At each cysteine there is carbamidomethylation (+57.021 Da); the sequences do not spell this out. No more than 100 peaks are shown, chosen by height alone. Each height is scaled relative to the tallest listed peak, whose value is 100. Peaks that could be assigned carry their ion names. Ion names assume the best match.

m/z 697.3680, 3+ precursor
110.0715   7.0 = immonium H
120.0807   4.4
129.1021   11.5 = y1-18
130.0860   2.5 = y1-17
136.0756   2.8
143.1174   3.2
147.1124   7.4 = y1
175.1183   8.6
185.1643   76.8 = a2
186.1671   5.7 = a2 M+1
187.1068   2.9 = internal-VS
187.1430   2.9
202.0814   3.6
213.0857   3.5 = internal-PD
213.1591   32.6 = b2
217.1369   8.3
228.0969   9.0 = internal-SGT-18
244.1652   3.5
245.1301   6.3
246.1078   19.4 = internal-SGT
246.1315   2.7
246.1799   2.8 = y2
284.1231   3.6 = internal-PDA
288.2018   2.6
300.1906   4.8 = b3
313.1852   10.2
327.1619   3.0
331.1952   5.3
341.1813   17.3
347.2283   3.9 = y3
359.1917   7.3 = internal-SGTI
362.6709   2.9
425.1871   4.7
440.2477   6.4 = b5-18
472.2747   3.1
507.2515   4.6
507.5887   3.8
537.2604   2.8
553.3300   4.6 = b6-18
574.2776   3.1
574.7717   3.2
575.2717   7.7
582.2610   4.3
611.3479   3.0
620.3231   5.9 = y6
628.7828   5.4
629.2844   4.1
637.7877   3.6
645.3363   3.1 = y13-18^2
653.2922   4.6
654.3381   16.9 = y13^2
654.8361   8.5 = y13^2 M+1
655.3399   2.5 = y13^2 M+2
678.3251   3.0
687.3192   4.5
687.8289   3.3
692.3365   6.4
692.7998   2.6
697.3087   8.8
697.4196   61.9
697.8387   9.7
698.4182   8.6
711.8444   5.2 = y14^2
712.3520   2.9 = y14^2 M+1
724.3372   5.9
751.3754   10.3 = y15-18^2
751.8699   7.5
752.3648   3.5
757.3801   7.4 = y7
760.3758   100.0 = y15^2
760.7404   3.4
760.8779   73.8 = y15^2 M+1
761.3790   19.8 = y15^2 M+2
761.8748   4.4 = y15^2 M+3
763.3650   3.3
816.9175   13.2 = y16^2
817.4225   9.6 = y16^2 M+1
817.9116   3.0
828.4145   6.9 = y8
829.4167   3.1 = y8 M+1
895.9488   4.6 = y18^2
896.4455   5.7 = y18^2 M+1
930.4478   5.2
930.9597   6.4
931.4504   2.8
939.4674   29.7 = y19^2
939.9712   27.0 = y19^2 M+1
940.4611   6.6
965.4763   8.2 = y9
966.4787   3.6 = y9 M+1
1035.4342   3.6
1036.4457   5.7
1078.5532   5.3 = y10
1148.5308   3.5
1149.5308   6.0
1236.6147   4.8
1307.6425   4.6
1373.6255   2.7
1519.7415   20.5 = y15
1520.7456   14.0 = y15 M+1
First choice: LVSGTIPDAGTIHAHGSETVK (confident)
Mods: none
Elemental formula: C90H148N26O31
Calculated monoisotopic mass: 2089.0804 Da
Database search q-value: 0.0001
Precursor neutral mass: 2089.082 Da
Order taken from the database: L1-V2, G4-T5, A9-T11, G16-E18

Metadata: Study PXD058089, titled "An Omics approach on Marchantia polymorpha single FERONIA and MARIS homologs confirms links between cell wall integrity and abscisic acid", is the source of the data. Species sampled: Marchantia polymorpha. Sample details: run type: fraction series; material: thallus with rhizoids; pooled conditions: Tak-1, Tak-2, Mpfer-1, Mpmri-1; extract: strong cation exchange fractionation; fraction: SCX fraction 7. Digestion protease: trypsin. Data were collected with HCD fragmentation on Q Exactive Plus.